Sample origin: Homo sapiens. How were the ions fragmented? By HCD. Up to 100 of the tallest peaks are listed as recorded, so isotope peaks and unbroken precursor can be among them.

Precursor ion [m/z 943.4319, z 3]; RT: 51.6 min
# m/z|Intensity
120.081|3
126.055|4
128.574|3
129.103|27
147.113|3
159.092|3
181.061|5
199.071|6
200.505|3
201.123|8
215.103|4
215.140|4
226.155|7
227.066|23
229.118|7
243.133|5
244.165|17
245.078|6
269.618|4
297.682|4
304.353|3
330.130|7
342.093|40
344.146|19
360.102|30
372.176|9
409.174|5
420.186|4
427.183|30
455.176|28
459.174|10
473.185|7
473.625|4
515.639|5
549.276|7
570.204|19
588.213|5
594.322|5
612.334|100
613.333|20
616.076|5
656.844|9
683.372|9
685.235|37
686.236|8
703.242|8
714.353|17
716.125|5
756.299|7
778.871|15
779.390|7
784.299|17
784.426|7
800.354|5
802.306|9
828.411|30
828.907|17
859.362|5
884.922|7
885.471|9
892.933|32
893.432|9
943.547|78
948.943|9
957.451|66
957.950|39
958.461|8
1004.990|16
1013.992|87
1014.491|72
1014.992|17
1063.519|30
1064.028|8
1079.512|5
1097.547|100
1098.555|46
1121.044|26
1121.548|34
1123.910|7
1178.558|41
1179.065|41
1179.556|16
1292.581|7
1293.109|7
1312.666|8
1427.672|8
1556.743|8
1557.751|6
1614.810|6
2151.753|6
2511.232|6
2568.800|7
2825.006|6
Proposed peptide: EDDLDDVIEEVEDSKPDTTAPPSSPK
Match probability: 99%
Modifications: none; Elemental formula: C118H186N28O52; Theoretical neutral mass: 2827.2771 Da; Precursor mass error: -1.1 ppm; Share of listed intensity explained: 81%; Cleavages seen: 19 of 25; Source protein: Calnexin (CANX, P27824); Taxon: Homo sapiens; Measured neutral mass: 2827.274 Da; Order not fixed by the main ion series: E1-D2, S14-K15, P16-D17, P21-S24
Peak annotations: 147.113 is y1 | 244.165 is y2 | 612.334 is y6 | 683.372 is y7 | 784.426 is y8 | 885.471 is y9 | 1097.547 is y11 | 549.276 is y11++ | 1312.666 is y13 | 656.844 is y13++ | 714.353 is y14++ | 1556.743 is y15 | 778.871 is y15++ | 828.411 is y16++ | 892.933 is y17++ | 957.451 is y18++ | 1013.992 is y19++ | 1063.519 is y20++ | 1121.044 is y21++ | 1178.558 is y22++ | 245.078 is b2 | 360.102 is b3 | 473.185 is b4 | 588.213 is b5 | 703.242 is b6 | 802.306 is b7 | 129.103 is y1-H2O | 226.155 is y2-H2O | 594.322 is y6-H2O | 948.943 is y18-NH3++ | 1004.990 is y19-H2O++ | 227.066 is b2-H2O | 342.093 is b3-H2O | 455.176 is b4-H2O | 570.204 is b5-H2O | 685.235 is b6-H2O | 784.299 is b7-H2O | 201.123 is int. DL-CO | 215.103 is int. DV | 215.140 is int. IE-CO | 229.118 is int. DL | 243.133 is int. IE | 330.130 is int. DDV | 344.146 is int. DDL | 372.176 is int. IEE | 459.174 is int. DDLD | 613.333 is y6 iso1 | 686.236 is b6-H2O iso1 | 828.907 is y16++ iso1 | 893.432 is y17++ iso1 | 957.950 is y18++ iso1 | 1014.491 is y19++ iso1 | 1014.992 is y19++ iso2 | 1064.028 is y20++ iso1 | 1098.555 is y11 iso1 | 1121.548 is y21++ iso1 | 1179.065 is y22++ iso1 | 1557.751 is y15 iso1